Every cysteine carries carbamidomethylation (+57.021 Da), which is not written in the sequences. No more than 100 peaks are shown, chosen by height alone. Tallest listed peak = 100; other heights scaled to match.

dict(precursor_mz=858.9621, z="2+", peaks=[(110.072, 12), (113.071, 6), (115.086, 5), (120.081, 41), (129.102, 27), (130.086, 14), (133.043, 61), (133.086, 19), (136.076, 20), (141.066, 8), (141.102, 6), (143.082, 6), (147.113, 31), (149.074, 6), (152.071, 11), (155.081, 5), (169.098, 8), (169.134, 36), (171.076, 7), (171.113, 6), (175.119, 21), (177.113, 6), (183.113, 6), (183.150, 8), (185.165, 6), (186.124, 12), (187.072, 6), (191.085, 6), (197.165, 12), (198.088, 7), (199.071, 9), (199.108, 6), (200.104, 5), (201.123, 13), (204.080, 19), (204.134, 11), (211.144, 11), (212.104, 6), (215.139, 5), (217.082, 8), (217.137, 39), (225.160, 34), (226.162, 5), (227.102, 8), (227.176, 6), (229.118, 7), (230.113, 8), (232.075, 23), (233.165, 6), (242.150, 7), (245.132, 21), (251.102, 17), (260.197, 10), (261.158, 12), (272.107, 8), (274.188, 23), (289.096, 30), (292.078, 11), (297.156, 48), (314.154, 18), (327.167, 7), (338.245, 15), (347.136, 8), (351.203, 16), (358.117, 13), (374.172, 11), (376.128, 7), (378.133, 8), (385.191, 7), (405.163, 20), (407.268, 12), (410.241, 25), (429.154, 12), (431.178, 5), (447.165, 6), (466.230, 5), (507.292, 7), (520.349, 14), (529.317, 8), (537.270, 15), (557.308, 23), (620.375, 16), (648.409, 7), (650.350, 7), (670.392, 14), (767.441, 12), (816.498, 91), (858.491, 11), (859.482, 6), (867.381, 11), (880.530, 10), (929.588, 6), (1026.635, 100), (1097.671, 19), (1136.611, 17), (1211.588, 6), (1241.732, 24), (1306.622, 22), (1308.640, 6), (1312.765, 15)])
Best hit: LMCAGSAPLPAQLFLK
Posterior probability: 0.99
Mods: only the fixed ones | Chemical formula: C78H129N19O20S2 | Backbone bonds with an ion: 12 of 15 | Observed mass: 1715.910 Da | Order taken from the database: L1-M2, G5-S6, P10-A11
Ion assignments:
| m/z | ion |
|---|---|
| 120.081 | immonium F |
| 129.102 | y1-H2O+ |
| 130.086 | y1-NH3+ |
| 133.043 | immonium C(cam) |
| 147.113 | y1+ |
| 217.137 | a2+ |
| 245.132 | b2+ |
| 260.197 | y2+ |
| 289.096 | internal CAG |
| 297.156 | internal PAQ |
| 376.128 | internal CAGS |
| 405.163 | b3+ |
| 407.268 | y3+ |
| 410.241 | internal LPAQ |
| 507.292 | internal PLPAQ |
| 520.349 | y4+ |
| 557.308 | internal PAQLF |
| 620.375 | internal PLPAQL |
| 648.409 | y5+ |
| 670.392 | internal PAQLFL |
| 816.498 | y7+ |
| 929.588 | y8+ |
| 1026.635 | y9+ |
| 1097.671 | y10+ |
| 1241.732 | y12+ |
| 1312.765 | y13+ |

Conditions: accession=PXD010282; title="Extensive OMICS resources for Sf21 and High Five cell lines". Species in the dataset: Spodoptera frugiperda and Trichoplusia ni. The peptides result from digestion with trypsin. These are deconvoluted peaks, so an ion of higher charge, the precursor included, can appear at its 1+ m/z.